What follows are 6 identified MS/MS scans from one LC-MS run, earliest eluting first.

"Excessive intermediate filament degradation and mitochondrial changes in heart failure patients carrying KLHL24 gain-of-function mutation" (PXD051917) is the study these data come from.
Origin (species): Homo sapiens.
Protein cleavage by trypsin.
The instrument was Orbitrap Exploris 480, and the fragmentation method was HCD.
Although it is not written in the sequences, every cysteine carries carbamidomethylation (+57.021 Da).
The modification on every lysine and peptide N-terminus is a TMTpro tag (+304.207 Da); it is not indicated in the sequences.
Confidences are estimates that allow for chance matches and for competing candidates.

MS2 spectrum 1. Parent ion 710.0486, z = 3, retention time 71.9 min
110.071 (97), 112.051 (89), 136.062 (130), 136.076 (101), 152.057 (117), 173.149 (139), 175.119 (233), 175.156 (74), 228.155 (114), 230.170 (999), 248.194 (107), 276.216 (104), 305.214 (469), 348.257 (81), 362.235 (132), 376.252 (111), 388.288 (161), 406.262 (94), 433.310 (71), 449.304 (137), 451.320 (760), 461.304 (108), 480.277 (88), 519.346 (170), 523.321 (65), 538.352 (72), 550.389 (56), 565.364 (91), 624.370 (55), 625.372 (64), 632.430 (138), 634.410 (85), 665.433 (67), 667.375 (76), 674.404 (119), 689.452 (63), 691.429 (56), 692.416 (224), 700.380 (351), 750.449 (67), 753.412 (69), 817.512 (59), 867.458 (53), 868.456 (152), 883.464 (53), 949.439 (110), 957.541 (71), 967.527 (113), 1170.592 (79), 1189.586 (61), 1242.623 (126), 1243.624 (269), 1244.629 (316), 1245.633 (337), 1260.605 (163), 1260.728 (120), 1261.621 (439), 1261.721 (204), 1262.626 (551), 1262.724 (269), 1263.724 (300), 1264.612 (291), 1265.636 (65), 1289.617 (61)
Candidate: TIIGQQGDQSCANK
Match confidence: 90%
PTMs: only the fixed ones | Theoretical neutral mass: 2127.1239 Da | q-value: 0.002 | Residues the ladder does not order: Q6-Q9, S10-A12
Peak annotations: 305.21 tag ion | 406.26 b1 | 433.31 y1-18 | 451.32 y1 | 519.35 b2 | 565.36 y2 | 632.43 b3 | 689.45 b4 | 817.51 b5 | 883.46 y5

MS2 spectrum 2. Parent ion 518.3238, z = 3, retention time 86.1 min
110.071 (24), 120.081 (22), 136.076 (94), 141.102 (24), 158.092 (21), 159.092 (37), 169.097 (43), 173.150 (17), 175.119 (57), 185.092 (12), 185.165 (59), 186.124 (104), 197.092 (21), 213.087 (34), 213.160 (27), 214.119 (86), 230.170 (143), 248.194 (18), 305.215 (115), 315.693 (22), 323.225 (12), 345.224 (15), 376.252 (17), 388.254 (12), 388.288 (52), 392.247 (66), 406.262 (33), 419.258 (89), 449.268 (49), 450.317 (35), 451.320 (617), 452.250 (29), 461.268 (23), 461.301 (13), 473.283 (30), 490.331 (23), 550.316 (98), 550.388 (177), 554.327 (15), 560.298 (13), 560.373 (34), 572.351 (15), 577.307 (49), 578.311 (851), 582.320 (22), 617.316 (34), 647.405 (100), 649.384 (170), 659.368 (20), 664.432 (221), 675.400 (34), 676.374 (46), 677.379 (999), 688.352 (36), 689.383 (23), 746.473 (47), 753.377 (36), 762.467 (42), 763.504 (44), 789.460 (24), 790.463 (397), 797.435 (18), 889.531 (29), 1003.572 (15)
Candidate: SGEVLVNVK
Match confidence: 99%
PTMs: only the fixed ones | Theoretical neutral mass: 1551.9481 Da | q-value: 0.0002 | Residues the ladder does not order: none
Peak annotations: 185.17 int(VL-28) | 186.12 int(VN-28) | 213.16 int(VL) | 214.12 int(VN) | 305.22 tag ion | 392.25 b1 | 449.27 b2 | 451.32 y1 | 550.32 a3 | 550.39 y2 | 560.30 b3-18 | 572.35 y8-18^2 | 578.31 b3 | 647.41 y3-17 | 649.38 a4 | 659.37 b4-18 | 664.43 y3 | 677.38 b4 | 746.47 y4-17 | 762.47 a5 | 763.50 y4 | 790.46 b5 | 889.53 b6 | 1003.57 b7

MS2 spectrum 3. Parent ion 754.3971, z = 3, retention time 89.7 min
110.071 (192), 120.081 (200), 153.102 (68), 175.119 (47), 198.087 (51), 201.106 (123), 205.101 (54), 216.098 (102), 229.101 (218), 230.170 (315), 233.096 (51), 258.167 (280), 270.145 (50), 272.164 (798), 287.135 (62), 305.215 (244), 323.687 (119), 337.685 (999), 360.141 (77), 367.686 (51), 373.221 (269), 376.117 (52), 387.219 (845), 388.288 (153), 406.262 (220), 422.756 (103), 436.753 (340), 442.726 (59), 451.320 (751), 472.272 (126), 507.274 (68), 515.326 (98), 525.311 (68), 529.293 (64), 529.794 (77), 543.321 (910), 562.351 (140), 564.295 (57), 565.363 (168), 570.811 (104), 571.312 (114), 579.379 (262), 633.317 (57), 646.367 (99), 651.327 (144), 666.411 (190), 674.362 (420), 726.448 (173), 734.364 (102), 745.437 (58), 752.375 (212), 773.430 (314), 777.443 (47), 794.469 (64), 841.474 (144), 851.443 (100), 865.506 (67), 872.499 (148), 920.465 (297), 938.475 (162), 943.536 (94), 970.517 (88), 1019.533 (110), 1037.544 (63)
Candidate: SDGSTVSVPMMAQTNK
Match confidence: 99%
PTMs: only the fixed ones | Theoretical neutral mass: 2260.1688 Da | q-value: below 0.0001 | Residues the ladder does not order: S1-D2, P9-M11
Peak annotations: 305.22 tag ion | 360.14 int(PMM) | 451.32 y1 | 507.27 b2 | 564.30 b3 | 565.36 y2 | 633.32 b4-18 | 651.33 b4 | 666.41 y3 | 734.36 b5-18 | 752.38 b5 | 777.44 y4-17 | 794.47 y4 | 851.44 b6 | 865.51 y5 | 920.47 b7-18 | 938.48 b7 | 1019.53 b8-18 | 1037.54 b8
Probably mixed in: THMVVANTMEDFQK (3+), giving 543.32 b2 | 579.38 y2 | 674.36 b3 | 726.45 y3 | 773.43 b4 | 841.47 y4 | 872.50 b5 | 943.54 b6 | 970.52 y5

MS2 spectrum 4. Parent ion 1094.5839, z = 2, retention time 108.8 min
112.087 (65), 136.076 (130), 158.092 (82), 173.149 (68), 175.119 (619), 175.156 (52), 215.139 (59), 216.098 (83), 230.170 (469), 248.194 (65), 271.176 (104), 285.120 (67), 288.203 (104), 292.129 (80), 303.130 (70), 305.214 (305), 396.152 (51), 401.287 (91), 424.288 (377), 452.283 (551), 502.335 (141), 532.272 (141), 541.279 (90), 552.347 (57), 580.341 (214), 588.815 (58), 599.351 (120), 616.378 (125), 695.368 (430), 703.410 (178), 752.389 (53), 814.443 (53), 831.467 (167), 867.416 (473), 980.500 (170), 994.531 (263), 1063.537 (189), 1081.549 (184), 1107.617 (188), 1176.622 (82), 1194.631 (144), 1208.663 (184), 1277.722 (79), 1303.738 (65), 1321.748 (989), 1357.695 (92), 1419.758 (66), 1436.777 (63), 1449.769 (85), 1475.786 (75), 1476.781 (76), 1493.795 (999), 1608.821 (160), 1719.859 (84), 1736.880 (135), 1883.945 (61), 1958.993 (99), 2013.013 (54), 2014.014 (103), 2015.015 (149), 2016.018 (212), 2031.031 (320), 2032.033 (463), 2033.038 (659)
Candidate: FQDGDLTLYQSNTILR
Match confidence: 99%
PTMs: only the fixed ones | Theoretical neutral mass: 2187.1496 Da | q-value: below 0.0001 | Residues the ladder does not order: none
Peak annotations: 112.09 immonium R-17 | 136.08 immonium Y | 158.09 y1-17 | 175.12 y1 | 215.14 int(LT) | 216.10 int(QS) | 271.18 y2-17 | 285.12 int(SNT-18) | 288.20 y2 | 292.13 int(YQ) | 303.13 int(SNT) | 305.21 tag ion | 401.29 y3 | 424.29 a1 | 452.28 b1 | 502.34 y4 | 552.35 a2 | 580.34 b2 | 599.35 y5-17 | 616.38 y5 | 695.37 b3 | 703.41 y6 | 752.39 b4 | 814.44 y7-17 | 831.47 y7 | 867.42 b5 | 980.50 b6 | 994.53 y8 | 1063.54 b7-18 | 1081.55 b7 | 1107.62 y9 | 1176.62 b8-18 | 1194.63 b8 | 1208.66 y10 | 1303.74 y11-18 | 1321.75 y11 | 1357.70 b9 | 1419.76 y12-17 | 1436.78 y12 | 1475.79 y13-18 | 1476.78 y13-17 | 1493.80 y13 | 1608.82 y14 | 1719.86 y15-17 | 1736.88 y15 | 1883.95 b14-17

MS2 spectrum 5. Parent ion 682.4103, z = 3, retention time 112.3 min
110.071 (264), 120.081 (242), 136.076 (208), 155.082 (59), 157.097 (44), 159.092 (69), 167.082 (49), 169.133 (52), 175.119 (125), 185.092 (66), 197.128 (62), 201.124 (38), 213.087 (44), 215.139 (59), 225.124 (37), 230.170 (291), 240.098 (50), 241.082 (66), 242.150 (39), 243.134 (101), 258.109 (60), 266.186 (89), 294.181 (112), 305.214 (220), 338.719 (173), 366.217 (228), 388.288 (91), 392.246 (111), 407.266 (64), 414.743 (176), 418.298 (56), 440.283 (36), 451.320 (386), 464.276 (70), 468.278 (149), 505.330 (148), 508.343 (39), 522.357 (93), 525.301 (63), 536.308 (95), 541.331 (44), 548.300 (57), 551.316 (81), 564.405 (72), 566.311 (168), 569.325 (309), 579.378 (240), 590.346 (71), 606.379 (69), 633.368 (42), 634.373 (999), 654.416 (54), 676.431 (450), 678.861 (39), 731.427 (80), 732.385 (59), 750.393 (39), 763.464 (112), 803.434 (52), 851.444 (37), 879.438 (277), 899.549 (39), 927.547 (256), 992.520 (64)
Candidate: SLEPPVLELSPGAK
Match confidence: 99%
PTMs: only the fixed ones | Theoretical neutral mass: 2044.2065 Da | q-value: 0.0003 | Residues the ladder does not order: P5-V6, L7-L9
Peak annotations: 294.18 int(PPV) | 305.21 tag ion | 338.72 y4^2 | 392.25 b1 | 407.27 int(PPVL) | 451.32 y1 | 505.33 b2 | 522.36 y2 | 536.31 int(PPVLE) | 579.38 y3 | 606.38 a3 | 634.37 b3 | 676.43 y4 | 731.43 b4 | 763.46 y5 | 899.55 a6 | 927.55 b6

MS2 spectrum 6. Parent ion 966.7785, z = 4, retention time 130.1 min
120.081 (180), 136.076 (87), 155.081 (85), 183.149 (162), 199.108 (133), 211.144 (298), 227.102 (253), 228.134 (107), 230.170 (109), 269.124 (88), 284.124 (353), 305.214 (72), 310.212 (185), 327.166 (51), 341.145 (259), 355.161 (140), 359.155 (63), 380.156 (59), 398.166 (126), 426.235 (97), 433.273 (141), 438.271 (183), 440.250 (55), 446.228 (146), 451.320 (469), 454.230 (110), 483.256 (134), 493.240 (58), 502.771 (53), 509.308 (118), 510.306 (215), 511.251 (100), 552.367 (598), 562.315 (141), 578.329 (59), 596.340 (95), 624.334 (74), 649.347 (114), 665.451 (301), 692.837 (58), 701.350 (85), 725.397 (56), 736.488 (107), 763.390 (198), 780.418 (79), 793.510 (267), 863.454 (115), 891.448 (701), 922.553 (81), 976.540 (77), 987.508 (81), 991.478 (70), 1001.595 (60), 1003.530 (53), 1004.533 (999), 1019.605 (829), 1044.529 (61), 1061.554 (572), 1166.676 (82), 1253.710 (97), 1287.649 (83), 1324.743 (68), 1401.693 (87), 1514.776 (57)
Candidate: QESNQIGPEGGILSSTTVPLVQASFPEGALTK
Match confidence: 99%
PTMs: only the fixed ones | Theoretical neutral mass: 3863.0813 Da | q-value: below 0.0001 | Residues the ladder does not order: P8-E9, L13-Q22
Peak annotations: 120.08 immonium F | 155.08 int(GP) | 183.15 int(PL-28) | 199.11 int(PE-28) | 211.14 int(PL) | 227.10 int(PE) | 228.13 int(VQ) | 284.12 int(GPE) | 305.21 tag ion | 310.21 int(VPL) | 341.15 int(GPEG) | 355.16 int(PEGA) | 433.27 b1 | 438.27 int(PLVQ) | 451.32 y1 | 454.23 int(PEGGI) | 509.31 int(PLVQA) | 510.31 y7^2 | 552.37 y2 | 562.32 b2 | 596.34 int(PLVQAS) | 649.35 b3 | 665.45 y3 | 736.49 y4 | 763.39 b4 | 793.51 y5 | 863.45 a5 | 891.45 b5 | 922.55 y6 | 976.54 a6 | 987.51 b6-17 | 1001.60 y7-18 | 1004.53 b6 | 1019.61 y7 | 1044.53 b7-17 | 1061.55 b7 | 1166.68 y8 | 1253.71 y9 | 1287.65 b9 | 1324.74 y10 | 1401.69 b11 | 1514.78 b12